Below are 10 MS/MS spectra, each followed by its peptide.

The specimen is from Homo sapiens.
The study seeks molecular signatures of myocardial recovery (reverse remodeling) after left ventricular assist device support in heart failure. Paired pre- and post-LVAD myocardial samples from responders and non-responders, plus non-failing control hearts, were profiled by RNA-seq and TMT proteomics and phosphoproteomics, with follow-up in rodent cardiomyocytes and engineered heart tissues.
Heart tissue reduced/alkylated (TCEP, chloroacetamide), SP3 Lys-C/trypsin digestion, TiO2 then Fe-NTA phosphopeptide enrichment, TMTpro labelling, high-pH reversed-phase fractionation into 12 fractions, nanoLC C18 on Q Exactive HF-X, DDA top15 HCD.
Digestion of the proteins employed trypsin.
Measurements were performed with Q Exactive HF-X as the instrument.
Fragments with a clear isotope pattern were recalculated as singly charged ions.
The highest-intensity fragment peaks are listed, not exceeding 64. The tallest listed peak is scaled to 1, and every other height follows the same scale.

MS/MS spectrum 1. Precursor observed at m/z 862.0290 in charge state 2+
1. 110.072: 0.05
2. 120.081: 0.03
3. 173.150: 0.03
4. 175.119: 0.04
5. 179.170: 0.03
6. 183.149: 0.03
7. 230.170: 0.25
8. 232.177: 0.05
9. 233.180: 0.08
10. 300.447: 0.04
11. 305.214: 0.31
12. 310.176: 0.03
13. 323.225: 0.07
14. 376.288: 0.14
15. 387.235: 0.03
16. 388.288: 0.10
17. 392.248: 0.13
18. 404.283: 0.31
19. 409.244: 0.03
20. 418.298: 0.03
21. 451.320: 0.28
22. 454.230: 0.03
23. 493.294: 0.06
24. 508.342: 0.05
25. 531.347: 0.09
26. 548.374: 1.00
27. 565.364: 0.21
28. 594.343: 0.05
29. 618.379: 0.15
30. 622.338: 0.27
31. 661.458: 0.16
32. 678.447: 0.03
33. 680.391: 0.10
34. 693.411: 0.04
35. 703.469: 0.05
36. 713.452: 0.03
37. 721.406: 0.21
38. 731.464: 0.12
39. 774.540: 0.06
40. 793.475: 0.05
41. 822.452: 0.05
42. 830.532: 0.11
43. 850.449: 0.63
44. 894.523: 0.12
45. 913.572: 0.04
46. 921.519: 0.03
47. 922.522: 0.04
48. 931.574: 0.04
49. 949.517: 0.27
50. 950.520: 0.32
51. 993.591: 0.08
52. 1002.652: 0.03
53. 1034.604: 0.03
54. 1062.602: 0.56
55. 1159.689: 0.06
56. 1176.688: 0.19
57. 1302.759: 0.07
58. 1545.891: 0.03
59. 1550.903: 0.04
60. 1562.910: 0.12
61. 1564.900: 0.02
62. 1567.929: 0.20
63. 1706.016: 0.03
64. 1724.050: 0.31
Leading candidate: [+304.2071]-STEVEVLLPK[+304.2071]
Certainty: high
Other candidates: none close
Mods: a TMTpro tag on the N-terminus and a TMTpro tag on K10
Protein: Serpin B9 (SERPINB9, P50453)
Residues: 262-271
Measured neutral mass: 1722.043 Da
Fragment ions: 305.214: intact tag, 392.248: b1, 451.320: y1, 493.294: b2, 531.347: y2-NH3, 548.374: y2, 594.343: a3, 622.338: b3, 661.458: y3, 693.411: a4, 721.406: b4, 774.540: y4, 822.452: a5, 850.449: b5, 921.519: a6, 949.517: b6, 950.520: b6 M+1, 1002.652: y6, 1034.604: a7, 1062.602: b7

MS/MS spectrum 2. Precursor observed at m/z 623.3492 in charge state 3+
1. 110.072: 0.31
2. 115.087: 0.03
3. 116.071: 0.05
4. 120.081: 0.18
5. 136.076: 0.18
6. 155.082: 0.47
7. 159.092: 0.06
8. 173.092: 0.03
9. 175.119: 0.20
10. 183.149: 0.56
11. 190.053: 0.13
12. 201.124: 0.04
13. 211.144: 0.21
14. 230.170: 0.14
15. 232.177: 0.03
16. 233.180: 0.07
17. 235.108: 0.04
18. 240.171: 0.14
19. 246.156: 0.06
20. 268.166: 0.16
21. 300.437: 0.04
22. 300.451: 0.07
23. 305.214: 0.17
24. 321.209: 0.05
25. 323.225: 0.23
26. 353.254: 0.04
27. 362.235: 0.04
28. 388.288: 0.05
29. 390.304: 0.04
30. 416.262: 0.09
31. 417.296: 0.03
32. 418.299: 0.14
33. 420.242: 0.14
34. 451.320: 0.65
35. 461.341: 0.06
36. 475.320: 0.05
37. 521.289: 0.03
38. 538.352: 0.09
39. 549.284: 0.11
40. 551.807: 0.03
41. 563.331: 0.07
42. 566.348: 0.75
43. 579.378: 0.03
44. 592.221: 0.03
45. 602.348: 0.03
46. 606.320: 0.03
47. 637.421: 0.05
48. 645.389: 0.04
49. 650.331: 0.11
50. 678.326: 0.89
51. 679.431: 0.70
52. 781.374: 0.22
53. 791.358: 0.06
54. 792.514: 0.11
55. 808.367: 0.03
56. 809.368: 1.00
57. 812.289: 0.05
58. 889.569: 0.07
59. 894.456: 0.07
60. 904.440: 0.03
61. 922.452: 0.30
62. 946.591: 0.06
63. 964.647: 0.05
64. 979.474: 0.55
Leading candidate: [+304.2071]-DEEMIGPIIDK[+304.2071]
Certainty: high
Other candidates: none close
Mods: a TMTpro tag on the N-terminus and a TMTpro tag on K11
Protein: Obg-like ATPase 1 (OLA1, Q9NTK5)
Residues: 156-166
Measured neutral mass: 1867.026 Da
Fragment ions: 155.082: internal GP, 183.149: internal PI-CO, 211.144: internal PI, 268.166: internal IGP, 305.214: intact tag, 420.242: b1, 451.320: y1, 521.289: a2, 549.284: b2, 566.348: y2, 650.331: a3, 678.326: b3, 679.431: y3, 781.374: a4, 791.358: b4-H2O, 792.514: y4, 809.368: b4, 889.569: y5, 894.456: a5, 904.440: b5-H2O, 922.452: b5, 946.591: y6, 979.474: b6

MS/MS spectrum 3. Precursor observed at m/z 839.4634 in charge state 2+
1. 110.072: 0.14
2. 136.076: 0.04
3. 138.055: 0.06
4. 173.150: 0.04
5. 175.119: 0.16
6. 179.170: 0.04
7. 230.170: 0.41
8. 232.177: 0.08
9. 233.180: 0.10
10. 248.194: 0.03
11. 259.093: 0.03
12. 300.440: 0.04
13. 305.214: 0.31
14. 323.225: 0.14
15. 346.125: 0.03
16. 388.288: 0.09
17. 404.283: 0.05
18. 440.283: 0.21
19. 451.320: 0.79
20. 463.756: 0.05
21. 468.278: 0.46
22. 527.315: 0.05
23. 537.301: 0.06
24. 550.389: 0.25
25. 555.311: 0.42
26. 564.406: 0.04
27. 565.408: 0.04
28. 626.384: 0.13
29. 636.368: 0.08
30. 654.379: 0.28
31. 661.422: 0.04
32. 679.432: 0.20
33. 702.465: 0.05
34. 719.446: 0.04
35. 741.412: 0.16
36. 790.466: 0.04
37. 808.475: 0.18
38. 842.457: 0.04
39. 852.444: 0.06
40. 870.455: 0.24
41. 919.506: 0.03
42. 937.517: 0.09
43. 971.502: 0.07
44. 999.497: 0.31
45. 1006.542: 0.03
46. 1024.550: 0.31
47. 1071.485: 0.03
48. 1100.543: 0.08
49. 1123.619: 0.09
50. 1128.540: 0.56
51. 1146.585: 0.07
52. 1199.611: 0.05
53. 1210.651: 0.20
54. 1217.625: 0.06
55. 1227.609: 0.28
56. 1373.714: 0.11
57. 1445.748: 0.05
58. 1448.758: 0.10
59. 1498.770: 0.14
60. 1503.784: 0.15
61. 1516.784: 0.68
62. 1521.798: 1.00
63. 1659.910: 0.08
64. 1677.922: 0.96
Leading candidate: [+304.2071]-YSVSEEEVK[+304.2071]
Certainty: high
Other candidates: none close
Mods: a TMTpro tag on the N-terminus and a TMTpro tag on K9
Protein: Uveal autoantigen with coiled-coil domains and ankyrin repeats (UACA, Q9BZF9)
Residues: 1016-1024
Measured neutral mass: 1676.912 Da
Fragment ions: 136.076: immonium Y, 259.093: internal EE, 305.214: intact tag, 346.125: internal SEE, 440.283: a1, 451.320: y1, 468.278: b1, 527.315: a2, 537.301: b2-H2O, 550.389: y2, 555.311: b2, 626.384: a3, 636.368: b3-H2O, 654.379: b3, 661.422: y3-H2O, 679.432: y3, 741.412: b4, 790.466: y4-H2O, 808.475: y4, 842.457: a5, 852.444: b5-H2O, 870.455: b5, 919.506: y5-H2O, 937.517: y5, 971.502: a6, 999.497: b6, 1006.542: y6-H2O, 1024.550: y6, 1100.543: a7, 1123.619: y7, 1128.540: b7, 1199.611: a8, 1210.651: y8, 1227.609: b8, 1677.922: parent

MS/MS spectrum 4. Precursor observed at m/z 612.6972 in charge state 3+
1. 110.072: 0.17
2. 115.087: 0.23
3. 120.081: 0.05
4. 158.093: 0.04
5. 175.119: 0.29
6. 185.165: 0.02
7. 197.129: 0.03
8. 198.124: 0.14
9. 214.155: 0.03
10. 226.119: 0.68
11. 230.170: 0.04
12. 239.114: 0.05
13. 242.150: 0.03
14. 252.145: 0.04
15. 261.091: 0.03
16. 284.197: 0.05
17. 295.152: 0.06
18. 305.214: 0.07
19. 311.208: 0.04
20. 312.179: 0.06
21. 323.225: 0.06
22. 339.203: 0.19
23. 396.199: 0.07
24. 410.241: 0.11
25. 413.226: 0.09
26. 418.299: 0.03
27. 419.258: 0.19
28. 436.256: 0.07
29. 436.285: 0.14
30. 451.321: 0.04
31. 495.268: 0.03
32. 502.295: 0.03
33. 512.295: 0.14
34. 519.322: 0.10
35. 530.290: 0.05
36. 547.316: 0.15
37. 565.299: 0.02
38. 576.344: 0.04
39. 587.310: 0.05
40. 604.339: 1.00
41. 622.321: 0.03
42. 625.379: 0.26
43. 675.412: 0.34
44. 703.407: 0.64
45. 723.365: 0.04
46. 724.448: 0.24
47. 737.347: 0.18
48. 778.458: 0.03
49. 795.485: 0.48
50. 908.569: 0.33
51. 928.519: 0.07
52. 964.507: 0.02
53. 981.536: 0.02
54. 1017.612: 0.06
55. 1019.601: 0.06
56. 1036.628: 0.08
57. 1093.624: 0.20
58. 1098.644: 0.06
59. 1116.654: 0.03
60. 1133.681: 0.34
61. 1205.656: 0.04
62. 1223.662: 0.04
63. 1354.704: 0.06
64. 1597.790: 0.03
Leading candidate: [+304.2071]-NQGVPQIAVLVTHR
Certainty: high
Other candidates: none close
Mods: a TMTpro tag on the N-terminus
Protein: Collagen alpha-6(VI) chain (COL6A6, A6NMZ7)
Residues: 329-342
Measured neutral mass: 1835.070 Da
Fragment ions: 110.072: immonium H, 158.093: y1-NH3, 175.119: y1, 197.129: internal VP, 198.124: internal PQ-CO, 214.155: internal QI-CO, 226.119: internal PQ, 239.114: internal TH, 242.150: internal QI, 284.197: internal IAV, 295.152: y2-NH3, 305.214: intact tag, 312.179: y2, 339.203: internal PQI, 396.199: y3-NH3, 410.241: internal PQIA, 413.226: y3, 419.258: b1, 495.268: y4-NH3, 512.295: y4, 519.322: a2, 530.290: b2-NH3, 547.316: b2, 576.344: a3, 587.310: b3-NH3, 604.339: b3, 625.379: y5, 675.412: a4, 703.407: b4, 724.448: y6, 778.458: y7-NH3, 795.485: y7, 908.569: y8, 928.519: b6, 1019.601: y9-NH3, 1036.628: y9, 1116.654: y10-NH3, 1133.681: y10

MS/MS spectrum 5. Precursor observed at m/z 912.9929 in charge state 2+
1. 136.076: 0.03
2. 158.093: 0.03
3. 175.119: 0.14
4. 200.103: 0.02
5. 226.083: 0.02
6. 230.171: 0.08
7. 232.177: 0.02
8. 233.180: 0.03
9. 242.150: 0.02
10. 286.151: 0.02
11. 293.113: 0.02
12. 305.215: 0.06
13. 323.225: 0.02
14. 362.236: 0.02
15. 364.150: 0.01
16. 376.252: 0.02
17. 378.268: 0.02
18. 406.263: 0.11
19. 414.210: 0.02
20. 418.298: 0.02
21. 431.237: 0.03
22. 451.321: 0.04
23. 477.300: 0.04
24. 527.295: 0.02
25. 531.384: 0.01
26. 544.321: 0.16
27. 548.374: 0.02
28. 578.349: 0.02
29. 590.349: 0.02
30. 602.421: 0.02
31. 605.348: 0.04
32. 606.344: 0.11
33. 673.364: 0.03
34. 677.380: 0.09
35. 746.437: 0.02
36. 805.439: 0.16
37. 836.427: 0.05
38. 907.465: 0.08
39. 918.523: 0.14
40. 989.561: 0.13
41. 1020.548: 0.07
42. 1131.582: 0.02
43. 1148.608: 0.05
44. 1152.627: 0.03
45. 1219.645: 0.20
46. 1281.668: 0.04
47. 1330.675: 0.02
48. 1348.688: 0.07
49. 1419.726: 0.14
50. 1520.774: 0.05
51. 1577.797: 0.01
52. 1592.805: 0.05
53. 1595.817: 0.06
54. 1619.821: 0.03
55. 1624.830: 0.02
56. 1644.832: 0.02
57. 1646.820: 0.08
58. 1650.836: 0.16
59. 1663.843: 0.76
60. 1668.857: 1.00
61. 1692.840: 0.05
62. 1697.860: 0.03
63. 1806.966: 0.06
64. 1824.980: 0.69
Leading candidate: [+304.2071]-TAEAQLAYELQGAR
Certainty: high
Other candidates: none close
Mods: a TMTpro tag on the N-terminus
Protein: Flotillin-2 (FLOT2, Q14254)
Residues: 234-247
Measured neutral mass: 1823.971 Da
Fragment ions: 136.076: immonium Y, 158.093: y1-NH3, 175.119: y1, 286.151: y3-NH3, 305.215: intact tag, 364.150: internal AYE, 378.268: a1, 406.263: b1, 414.210: y4-NH3, 431.237: y4, 477.300: b2, 527.295: y5-NH3, 544.321: y5, 578.349: a3, 606.344: b3, 673.364: y6, 677.380: b4, 805.439: b5, 836.427: y7, 907.465: y8, 918.523: b6, 989.561: b7, 1020.548: y9, 1131.582: y10-NH3, 1148.608: y10, 1152.627: b8, 1219.645: y11, 1281.668: b9, 1330.675: y12-H2O, 1348.688: y12, 1419.726: y13, 1824.980: parent

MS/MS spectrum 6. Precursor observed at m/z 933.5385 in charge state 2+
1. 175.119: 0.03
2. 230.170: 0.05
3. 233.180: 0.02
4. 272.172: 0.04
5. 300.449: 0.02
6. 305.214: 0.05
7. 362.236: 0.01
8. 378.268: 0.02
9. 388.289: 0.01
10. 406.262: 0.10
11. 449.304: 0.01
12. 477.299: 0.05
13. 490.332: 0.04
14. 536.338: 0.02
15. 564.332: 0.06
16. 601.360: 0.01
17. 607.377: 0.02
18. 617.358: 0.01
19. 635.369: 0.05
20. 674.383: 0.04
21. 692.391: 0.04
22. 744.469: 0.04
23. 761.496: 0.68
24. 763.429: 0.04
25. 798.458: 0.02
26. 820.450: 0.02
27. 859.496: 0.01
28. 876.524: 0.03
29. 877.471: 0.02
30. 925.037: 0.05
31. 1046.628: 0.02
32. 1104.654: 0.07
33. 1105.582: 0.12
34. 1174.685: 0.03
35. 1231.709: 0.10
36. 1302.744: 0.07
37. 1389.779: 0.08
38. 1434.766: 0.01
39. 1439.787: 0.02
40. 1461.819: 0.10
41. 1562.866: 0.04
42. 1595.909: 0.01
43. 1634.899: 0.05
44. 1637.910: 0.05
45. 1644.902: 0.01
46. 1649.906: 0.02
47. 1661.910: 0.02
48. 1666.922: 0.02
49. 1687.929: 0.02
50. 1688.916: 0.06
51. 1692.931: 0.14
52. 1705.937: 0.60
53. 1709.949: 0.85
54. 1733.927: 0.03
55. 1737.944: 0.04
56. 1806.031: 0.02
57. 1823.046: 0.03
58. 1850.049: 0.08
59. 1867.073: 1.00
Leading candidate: [+304.2071]-ASATGAGPAAAEK[+304.2071]R
Certainty: fairly high
Other candidates: none close
Mods: a TMTpro tag on the N-terminus and a TMTpro tag on K13
Protein: Potassium/sodium hyperpolarization-activated cyclic nucleotide-gated channel 1 (HCN1, O60741)
Residues: 25-38
Measured neutral mass: 1865.062 Da
Fragment ions: 175.119: y1, 305.214: intact tag, 607.377: a4, 617.358: b4-H2O, 635.369: b4, 674.383: b5-H2O, 692.391: b5, 763.429: b6, 820.450: b7, 1046.628: y7, 1174.685: y9, 1231.709: y10

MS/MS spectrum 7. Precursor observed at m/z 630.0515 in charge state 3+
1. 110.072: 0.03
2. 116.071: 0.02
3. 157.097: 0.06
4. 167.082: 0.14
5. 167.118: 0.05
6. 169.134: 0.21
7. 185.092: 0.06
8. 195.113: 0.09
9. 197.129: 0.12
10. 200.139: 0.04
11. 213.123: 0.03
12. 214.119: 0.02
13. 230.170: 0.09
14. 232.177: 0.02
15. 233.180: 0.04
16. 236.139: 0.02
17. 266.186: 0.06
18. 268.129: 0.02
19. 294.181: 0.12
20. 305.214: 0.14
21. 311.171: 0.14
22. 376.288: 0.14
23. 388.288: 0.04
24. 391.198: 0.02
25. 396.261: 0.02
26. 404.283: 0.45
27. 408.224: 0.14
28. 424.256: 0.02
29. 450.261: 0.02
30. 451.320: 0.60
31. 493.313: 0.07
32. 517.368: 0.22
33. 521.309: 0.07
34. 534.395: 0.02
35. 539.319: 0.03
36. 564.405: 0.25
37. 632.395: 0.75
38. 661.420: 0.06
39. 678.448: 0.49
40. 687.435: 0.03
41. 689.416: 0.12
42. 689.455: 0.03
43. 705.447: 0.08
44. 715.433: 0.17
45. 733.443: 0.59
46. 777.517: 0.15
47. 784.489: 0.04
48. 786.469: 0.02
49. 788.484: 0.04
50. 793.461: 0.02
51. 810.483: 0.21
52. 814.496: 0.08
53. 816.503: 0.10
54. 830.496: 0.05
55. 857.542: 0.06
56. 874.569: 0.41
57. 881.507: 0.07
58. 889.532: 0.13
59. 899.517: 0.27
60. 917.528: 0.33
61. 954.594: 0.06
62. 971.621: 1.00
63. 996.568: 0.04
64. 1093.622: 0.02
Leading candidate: [+304.2071]-VLDTPSPPVNLK[+304.2071]
Certainty: high
Other candidates: none close
Mods: a TMTpro tag on the N-terminus and a TMTpro tag on K12
Protein: Titin (TTN, Q8WZ42)
Residues: 23957-23968
Measured neutral mass: 1887.133 Da
Fragment ions: 157.097: internal PS-CO, 167.082: internal PS-H2O, 167.118: internal PP-CO, 169.134: internal PV-CO, 185.092: internal PS, 195.113: internal PP, 197.129: internal PV, 214.119: internal VN, 294.181: internal PPV, 305.214: intact tag, 311.171: internal PVN, 376.288: a1, 404.283: b1, 408.224: internal PPVN, 424.256: internal PVNL, 451.320: y1, 517.368: b2, 521.309: internal PPVNL, 564.405: y2, 632.395: b3, 661.420: y3-NH3, 678.448: y3, 705.447: a4, 715.433: b4-H2O, 733.443: b4, 777.517: y4, 830.496: b5, 857.542: y5-NH3, 874.569: y5, 889.532: a6, 899.517: b6-H2O, 917.528: b6, 954.594: y6-NH3, 971.621: y6, 996.568: b7-H2O, 1093.622: b8-H2O

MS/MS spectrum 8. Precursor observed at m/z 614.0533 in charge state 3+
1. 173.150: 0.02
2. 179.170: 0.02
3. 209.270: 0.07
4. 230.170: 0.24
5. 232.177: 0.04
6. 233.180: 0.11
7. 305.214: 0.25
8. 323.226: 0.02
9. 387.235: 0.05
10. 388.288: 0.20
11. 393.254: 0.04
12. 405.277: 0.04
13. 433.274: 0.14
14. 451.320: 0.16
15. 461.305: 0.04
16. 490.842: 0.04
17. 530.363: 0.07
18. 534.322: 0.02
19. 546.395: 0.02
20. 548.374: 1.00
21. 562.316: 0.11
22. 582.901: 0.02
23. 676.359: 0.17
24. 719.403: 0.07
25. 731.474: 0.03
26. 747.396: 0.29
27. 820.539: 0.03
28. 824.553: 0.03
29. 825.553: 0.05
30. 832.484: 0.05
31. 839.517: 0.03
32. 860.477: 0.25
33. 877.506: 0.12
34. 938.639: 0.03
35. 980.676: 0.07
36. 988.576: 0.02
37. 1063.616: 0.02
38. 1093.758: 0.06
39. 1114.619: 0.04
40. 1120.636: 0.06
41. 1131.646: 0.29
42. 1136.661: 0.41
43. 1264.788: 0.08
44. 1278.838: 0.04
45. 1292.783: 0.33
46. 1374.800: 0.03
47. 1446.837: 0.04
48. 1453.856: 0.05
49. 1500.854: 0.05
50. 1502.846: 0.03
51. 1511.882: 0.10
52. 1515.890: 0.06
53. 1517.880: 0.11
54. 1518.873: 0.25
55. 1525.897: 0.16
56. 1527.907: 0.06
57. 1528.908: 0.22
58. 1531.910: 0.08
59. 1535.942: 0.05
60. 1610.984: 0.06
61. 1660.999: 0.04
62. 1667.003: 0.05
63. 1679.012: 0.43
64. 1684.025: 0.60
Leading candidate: [+304.2071]-QENALK[+304.2071]PK[+304.2071]
Certainty: high
Other candidates: none close
Mods: a TMTpro tag on the N-terminus, a TMTpro tag on K6 and a TMTpro tag on K8
Protein: Large ribosomal subunit protein mL52 (MRPL52, Q86TS9)
Residues: 105-112
Measured neutral mass: 1839.138 Da
Fragment ions: 305.214: intact tag, 405.277: a1, 433.274: b1, 451.320: y1, 490.842: y3(2+), 530.363: y2-H2O, 534.322: a2, 548.374: y2, 562.316: b2, 582.901: y5(2+), 676.359: b3, 719.403: a4, 731.474: internal NALK[+304.2071], 747.396: b4, 832.484: a5, 860.477: b5, 980.676: y3, 1093.758: y4, 1264.788: a6, 1278.838: y6, 1292.783: b6

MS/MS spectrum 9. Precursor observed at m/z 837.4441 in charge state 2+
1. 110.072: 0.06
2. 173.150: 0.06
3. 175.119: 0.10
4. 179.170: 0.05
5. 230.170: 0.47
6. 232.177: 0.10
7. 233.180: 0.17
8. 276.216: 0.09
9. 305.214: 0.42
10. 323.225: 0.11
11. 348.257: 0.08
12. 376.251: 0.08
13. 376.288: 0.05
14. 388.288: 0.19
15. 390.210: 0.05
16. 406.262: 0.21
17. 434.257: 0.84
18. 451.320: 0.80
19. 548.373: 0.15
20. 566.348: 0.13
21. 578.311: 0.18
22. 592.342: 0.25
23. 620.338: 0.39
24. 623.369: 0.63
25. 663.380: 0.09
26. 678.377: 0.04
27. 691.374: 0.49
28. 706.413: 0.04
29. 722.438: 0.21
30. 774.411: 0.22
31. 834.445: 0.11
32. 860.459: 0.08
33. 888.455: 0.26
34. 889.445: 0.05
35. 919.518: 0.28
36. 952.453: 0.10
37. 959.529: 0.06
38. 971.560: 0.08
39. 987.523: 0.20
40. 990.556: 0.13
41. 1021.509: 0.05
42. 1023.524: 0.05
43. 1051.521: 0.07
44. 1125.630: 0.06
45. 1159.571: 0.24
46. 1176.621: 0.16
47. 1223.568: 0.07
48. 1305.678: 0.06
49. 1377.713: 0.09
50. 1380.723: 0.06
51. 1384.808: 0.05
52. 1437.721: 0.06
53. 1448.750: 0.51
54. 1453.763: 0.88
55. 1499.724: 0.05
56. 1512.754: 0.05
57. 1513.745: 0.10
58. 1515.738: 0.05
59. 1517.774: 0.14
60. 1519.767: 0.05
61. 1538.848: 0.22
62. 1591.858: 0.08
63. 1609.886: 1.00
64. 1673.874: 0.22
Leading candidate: [+304.2071]-EWAM[+15.9949]NVGDK[+304.2071]
Certainty: high
Other candidates: none close
Mods: a TMTpro tag on the N-terminus, oxidation on M4 and a TMTpro tag on K9
Protein: Catechol O-methyltransferase (COMT, P21964)
Residues: 87-95
Measured neutral mass: 1672.874 Da
Fragment ions: 305.214: intact tag, 406.262: a1, 434.257: b1, 451.320: y1, 566.348: y2, 592.342: a2, 620.338: b2, 623.369: y3, 663.380: a3, 691.374: b3, 722.438: y4, 774.411: b4-CH4SO, 888.455: b5-CH4SO, 919.518: y6-CH4SO, 952.453: b5, 987.523: b6-CH4SO, 990.556: y7-CH4SO, 1023.524: a6, 1051.521: b6, 1159.571: b8-CH4SO, 1223.568: b8, 1673.874: parent

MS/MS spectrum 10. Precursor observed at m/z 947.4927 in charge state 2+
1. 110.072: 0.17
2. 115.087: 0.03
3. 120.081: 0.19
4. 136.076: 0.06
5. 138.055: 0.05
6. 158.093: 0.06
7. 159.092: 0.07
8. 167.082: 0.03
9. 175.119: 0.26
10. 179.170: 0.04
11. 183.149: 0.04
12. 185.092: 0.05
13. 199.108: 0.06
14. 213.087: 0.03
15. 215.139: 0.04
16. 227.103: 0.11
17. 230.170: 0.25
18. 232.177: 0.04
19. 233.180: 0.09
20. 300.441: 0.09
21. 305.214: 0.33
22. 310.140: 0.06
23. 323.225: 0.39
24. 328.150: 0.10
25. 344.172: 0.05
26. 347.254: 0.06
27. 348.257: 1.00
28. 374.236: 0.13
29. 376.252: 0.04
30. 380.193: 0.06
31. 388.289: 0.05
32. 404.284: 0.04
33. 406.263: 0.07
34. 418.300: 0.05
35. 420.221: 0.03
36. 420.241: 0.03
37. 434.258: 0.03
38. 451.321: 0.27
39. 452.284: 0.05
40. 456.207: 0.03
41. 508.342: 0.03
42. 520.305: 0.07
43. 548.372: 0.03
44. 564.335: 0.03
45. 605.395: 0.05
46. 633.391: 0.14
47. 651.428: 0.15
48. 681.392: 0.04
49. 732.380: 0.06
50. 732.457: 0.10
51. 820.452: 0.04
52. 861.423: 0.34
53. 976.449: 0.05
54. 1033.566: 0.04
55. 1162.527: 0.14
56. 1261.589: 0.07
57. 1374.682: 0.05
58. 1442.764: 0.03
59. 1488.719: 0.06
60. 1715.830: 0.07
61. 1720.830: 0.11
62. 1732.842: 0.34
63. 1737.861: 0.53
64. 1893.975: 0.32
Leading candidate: [+304.2071]-TNLVWDEVSGQWR
Certainty: high
Other candidates: none close
Mods: a TMTpro tag on the N-terminus
Protein: Ribosome biogenesis regulatory protein homolog (RRS1, Q15050)
Residues: 129-141
Measured neutral mass: 1892.971 Da
Fragment ions: 158.093: y1-NH3, 159.092: immonium W, 175.119: y1, 305.214: intact tag, 344.172: y2-NH3, 406.263: b1, 520.305: b2, 605.395: a3, 633.391: b3, 732.380: y6, 732.457: b4, 861.423: y7, 976.449: y8, 1033.566: b6, 1162.527: y9, 1261.589: y10, 1374.682: y11, 1488.719: y12, 1893.975: parent